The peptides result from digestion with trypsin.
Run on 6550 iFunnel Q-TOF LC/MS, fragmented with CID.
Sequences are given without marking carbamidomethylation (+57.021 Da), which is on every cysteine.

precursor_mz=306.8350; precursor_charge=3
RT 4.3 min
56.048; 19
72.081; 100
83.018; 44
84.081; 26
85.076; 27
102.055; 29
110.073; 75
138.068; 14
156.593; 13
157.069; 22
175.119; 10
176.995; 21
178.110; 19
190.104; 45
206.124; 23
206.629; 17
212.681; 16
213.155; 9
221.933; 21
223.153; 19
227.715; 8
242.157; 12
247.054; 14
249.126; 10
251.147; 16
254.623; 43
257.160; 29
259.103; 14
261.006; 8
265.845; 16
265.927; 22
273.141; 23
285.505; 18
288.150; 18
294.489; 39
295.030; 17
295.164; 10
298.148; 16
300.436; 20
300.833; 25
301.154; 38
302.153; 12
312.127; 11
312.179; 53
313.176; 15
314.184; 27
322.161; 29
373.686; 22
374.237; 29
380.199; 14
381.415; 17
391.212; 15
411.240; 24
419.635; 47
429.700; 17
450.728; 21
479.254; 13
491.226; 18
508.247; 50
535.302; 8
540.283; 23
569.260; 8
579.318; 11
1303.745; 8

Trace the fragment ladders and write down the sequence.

The 3+ precursor at m/z 306.8350 corresponds to a neutral mass of 917.483 Da.

Take water plus a proton (19.018) as the start and read the y series from the C-terminus:
y1 175.119: +156.101 = R
y2 312.179: +137.060 = H
y3 411.240: +99.061 = V
y4 540.283: +129.043 = E
Final y -> MH+: 378.21 = residues not identified by this step

Series: b; read from: N-terminus; start: a proton (1.007):
b2 251.147: +250.140 = a gap, perhaps H + L/I
b4 508.247: +257.100 = a gap, perhaps A + W, or C(+57.02) + P, or E + Q
Final b -> MH+ less water: 392.23 = residues not identified by this step

Given the precursor mass, the b ion at 251.147 and the y ion at 540.283 break bonds that are 128.07 apart: Q

Reading, N- to C-terminus: [250.140 Da]QEVHR (unresolved stretches are given as masses).

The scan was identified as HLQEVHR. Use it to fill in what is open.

HL weighs 250.143, for the gap of 250.140.
Total: 917.483 Da calculated, 917.483 Da from the precursor.

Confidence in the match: 0.99
Ions assigned:
- y1, 175.119
- y2, 312.179
- y2^2, 156.593
- y3, 411.240
- y3^2, 206.124
- y4, 540.283
- y6^2, 391.212
- b2, 251.147
- b3^2, 190.104
- b4, 508.247
- b4^2, 254.623
- b4-NH3, 491.226
- b5-H2O^2, 295.164
- a2, 223.153
- precursor-H2O^3, 300.833
- precursor-NH3^3, 301.154
- Imm-V, 72.081
- Imm-E, 102.055
- Imm-H, 110.073